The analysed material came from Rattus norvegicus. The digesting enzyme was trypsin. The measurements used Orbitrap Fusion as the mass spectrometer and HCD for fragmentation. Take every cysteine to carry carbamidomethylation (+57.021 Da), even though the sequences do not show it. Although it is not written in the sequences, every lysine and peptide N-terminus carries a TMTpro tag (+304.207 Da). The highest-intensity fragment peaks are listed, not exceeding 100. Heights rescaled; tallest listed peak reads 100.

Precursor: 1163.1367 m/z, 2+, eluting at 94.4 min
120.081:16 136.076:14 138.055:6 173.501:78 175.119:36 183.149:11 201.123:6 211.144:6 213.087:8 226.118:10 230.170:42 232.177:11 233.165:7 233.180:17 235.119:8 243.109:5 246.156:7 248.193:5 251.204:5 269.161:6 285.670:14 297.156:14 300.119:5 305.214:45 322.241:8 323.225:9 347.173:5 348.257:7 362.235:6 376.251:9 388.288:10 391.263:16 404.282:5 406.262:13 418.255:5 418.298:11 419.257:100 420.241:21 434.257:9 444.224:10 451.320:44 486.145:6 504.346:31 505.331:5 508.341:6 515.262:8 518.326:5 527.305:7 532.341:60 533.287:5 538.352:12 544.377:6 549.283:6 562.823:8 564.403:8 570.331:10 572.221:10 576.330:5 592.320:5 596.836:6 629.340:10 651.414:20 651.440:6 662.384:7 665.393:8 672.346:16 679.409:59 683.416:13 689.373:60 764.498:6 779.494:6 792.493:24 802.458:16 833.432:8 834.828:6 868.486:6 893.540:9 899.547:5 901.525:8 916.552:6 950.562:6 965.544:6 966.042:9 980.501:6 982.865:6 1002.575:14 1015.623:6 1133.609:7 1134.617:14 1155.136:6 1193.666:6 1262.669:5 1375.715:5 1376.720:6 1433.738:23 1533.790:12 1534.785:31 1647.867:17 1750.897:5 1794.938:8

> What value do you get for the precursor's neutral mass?
It is 2324.259 Da, since (m/z − 1.00728) × 2 gives that value.

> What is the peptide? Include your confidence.
NLFLTGNQMTVLPAGAFAR (confidence 99%)

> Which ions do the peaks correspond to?
120.081 [F immonium]; 175.119 [y1]; 226.118 [internal-PAG]; 246.156 [y2]; 297.156 [internal-PAGA]; 305.214 [cleaved tag]; 347.173 [internal-AGAF]; 391.263 [a1]; 419.257 [b1]; 444.224 [internal-PAGAF]; 504.346 [a2]; 515.262 [internal-PAGAFA]; 532.341 [b2]; 592.320 [y6]; 651.414 [a3]; 662.384 [b3-17]; 672.346 [y7-17]; 679.409 [b3]; 689.373 [y7]; 764.498 [a4]; 792.493 [b4]; 802.458 [y8]; 893.540 [b5]; 901.525 [y9]; 950.562 [b6]; 1002.575 [y10]; 1133.609 [y11]; 1375.715 [y13]; 1376.720 [y13 isotope]; 1533.790 [y15]

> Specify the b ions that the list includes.
b1, b2, b3, b4, b5 and b6.

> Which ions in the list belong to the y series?
y1, y2, y6, y7, y8, y9, y10, y11, y13 and y15.